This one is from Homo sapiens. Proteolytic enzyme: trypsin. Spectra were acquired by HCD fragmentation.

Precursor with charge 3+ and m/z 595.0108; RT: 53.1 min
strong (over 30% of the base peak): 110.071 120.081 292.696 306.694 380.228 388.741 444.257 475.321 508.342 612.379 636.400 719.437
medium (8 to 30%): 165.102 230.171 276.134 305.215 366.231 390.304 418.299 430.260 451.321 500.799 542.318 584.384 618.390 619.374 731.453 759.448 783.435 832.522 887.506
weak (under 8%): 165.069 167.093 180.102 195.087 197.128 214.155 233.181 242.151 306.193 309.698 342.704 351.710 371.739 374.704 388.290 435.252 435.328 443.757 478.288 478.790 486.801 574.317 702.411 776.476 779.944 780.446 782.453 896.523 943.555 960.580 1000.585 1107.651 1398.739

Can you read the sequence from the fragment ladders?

Precursor at m/z 595.0108 and 3+, hence neutral mass 1782.011 Da.

y series, read from the C-terminus, starting from water plus a proton (19.018):
y1 451.321: +432.303 = K(+304.21)
y2 508.342: +57.021 = G
y3 636.400: +128.058 = Q
y4 783.435: +147.035 = M(+15.99)
y5 896.523: +113.088 = L/I
How far from the last y ion to MH+? 886.49 = a gap, left open

Starting from a proton (1.007), the b series reads from the N-terminus:
b1 418.299: +417.292 = L/I with the terminal +304.21
b2 475.321: +57.022 = G
b3 612.379: +137.058 = H
b4 759.448: +147.069 = F
b5 887.506: +128.058 = Q
b6 1000.585: +113.079 = L/I

The match is [TMTpro]-IGHFQLM[Oxidation]QGK[TMTpro] (calculated mass 1782.011 Da). Caveat: nothing in these steps tells L from I.

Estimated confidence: confident
Fragment annotation: 451.32 is y1; 508.34 is y2; 636.40 is y3; 783.44 is y4; 896.52 is y5; 418.30 is b1; 475.32 is b2; 612.38 is b3; 306.69 is b3++; 759.45 is b4; 380.23 is b4++; 887.51 is b5; 444.26 is b5++; 1000.59 is b6; 500.80 is b6++; 574.32 is b7++; 618.39 is y3-H2O; 619.37 is y3-NH3; 719.44 is y4-CH4SO; 832.52 is y5-CH4SO; 960.58 is y6-CH4SO; 1107.65 is y7-CH4SO; 435.25 is b5-H2O++; 390.30 is a1; 584.38 is a3; 731.45 is a4; 167.09 is GH-CO internal; 195.09 is GH internal; 214.16 is QL-CO internal; 242.15 is QL internal; 276.13 is FQ internal; 110.07 is imm. H; 120.08 is imm. F; 305.22 is whole tag